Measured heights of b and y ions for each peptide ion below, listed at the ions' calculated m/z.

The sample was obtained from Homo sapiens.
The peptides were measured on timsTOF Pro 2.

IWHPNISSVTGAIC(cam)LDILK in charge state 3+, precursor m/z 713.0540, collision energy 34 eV
381.208: 12.8 <b6++>
437.230: 4.7 <b3>
437.757: 24.0 <y7++>
488.308: 20.3 <y4>
501.786: 16.8 <y9++>
568.298: 24.9 <b10++>
601.392: 19.6 <y5>
632.328: 15.0 <b12++>
648.325: 19.9 <b5>
688.870: 16.2 <b13++>
761.409: 30.2 <b6>
761.423: 100.0 <y6>
848.441: 11.8 <b7>
874.507: 25.9 <y7>
919.496: 19.3 <y17++>
935.473: 21.2 <b8>
945.544: 16.8 <y8>
1002.565: 28.0 <y9>
1034.542: 14.0 <b9>
1103.613: 29.0 <y10>
1192.611: 19.0 <b11>
1263.648: 17.8 <b12>

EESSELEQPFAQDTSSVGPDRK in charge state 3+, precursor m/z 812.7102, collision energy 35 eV
259.092: 34.1 <b2>
303.214: 18.8 <y2>
346.124: 15.2 <b3>
433.157: 11.3 <b4>
473.751: 8.8 <y9++>
515.294: 17.6 <y4>
531.265: 12.4 <y10++>
562.199: 23.1 <b5>
572.315: 25.0 <y5>
595.294: 21.4 <y11++>
630.813: 16.9 <y12++>
671.383: 8.6 <y6>
675.283: 18.8 <b6>
704.347: 10.1 <y13++>
752.873: 100.0 <y14++>
758.416: 9.4 <y7>
804.326: 13.1 <b7>
816.902: 31.5 <y15++>
845.448: 7.7 <y8>
881.424: 62.1 <y16++>
932.384: 8.8 <b8>
937.966: 31.9 <y17++>
946.495: 7.5 <y9>
1002.487: 28.7 <y18++>
1029.437: 9.0 <b9>
1046.003: 27.6 <y19++>
1061.522: 9.4 <y10>
1089.519: 52.2 <y20++>
1145.509: 13.9 <b21++>
1154.040: 16.9 <y21++>
1189.581: 2.4 <y11>
1247.543: 7.3 <b11>
1260.618: 14.6 <y12>
1504.739: 8.8 <y14>

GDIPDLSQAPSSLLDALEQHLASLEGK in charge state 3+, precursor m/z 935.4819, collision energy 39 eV
498.219: 38.4 <b5>
556.291: 32.6 <y10++>
604.330: 20.5 <y6>
611.304: 25.8 <b6>
612.833: 5.3 <y11++>
698.336: 36.3 <b7>
826.394: 13.2 <b8>
854.473: 25.3 <y8>
897.431: 13.2 <b9>
954.507: 38.4 <y18++>
982.532: 30.5 <y9>
990.026: 100.0 <y19++>
1054.055: 31.1 <y20++>
1097.571: 14.2 <y21++>
1154.113: 13.7 <y22++>
1211.627: 22.1 <y23++>
1260.153: 77.4 <y24++>
1410.722: 25.8 <y13>
1509.743: 5.3 <b15>

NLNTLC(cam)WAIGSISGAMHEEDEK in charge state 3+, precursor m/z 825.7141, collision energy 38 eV
393.667: 34.7 <y6++>
566.732: 46.8 <y10++>
695.301: 58.9 <y13++>
716.340: 40.4 <b6>
880.401: 44.0 <y16++>
917.367: 6.4 <y7>
960.417: 100.0 <y17++>
973.456: 14.9 <b8>
1016.959: 48.9 <y18++>
1067.483: 75.9 <y19++>
1124.504: 42.6 <y20++>
1132.458: 73.8 <y10>
1389.595: 24.8 <y13>
1502.679: 24.1 <y14>

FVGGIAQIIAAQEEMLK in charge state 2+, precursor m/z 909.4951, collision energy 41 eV
520.280: 28.8 <y4>
673.367: 28.0 <b7>
777.381: 36.4 <y6>
786.451: 48.5 <b8>
848.418: 29.5 <y7>
919.455: 100.0 <y8>
1032.539: 34.1 <y9>
1145.623: 37.9 <y10>
1273.682: 14.4 <y11>
1344.719: 39.4 <y12>